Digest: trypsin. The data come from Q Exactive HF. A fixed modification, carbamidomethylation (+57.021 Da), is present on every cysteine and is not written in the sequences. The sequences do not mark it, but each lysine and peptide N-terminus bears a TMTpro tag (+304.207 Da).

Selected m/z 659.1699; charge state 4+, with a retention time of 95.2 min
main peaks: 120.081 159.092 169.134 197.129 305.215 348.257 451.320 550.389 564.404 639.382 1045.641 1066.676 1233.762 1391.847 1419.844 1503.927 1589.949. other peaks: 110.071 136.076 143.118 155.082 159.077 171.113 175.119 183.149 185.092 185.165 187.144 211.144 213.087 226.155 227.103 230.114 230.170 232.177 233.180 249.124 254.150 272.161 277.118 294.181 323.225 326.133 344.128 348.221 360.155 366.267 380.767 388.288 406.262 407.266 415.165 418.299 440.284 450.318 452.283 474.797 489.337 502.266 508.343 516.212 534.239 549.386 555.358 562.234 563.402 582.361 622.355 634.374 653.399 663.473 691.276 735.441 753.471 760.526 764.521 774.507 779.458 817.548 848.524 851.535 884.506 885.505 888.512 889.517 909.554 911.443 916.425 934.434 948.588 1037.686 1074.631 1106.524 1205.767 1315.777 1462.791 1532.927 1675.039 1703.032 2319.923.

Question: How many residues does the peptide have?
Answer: Residues: 16.

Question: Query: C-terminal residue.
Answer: Lysine, K.

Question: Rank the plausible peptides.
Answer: {"TIDKPAWLGLLGPVIK": "99%"}

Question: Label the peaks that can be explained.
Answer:
mz,ion
451.32,y1
564.40,y2
663.47,y3
760.53,y4
380.77,y4++
817.55,y5
406.26,b1
634.37,b3
1066.68,b4
254.15,int. GPV
159.09,immonium W
305.22,cleaved tag

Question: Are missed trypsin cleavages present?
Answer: No.

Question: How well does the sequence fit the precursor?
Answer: We calculate m/z 659.1698, so the error is +0.1 ppm.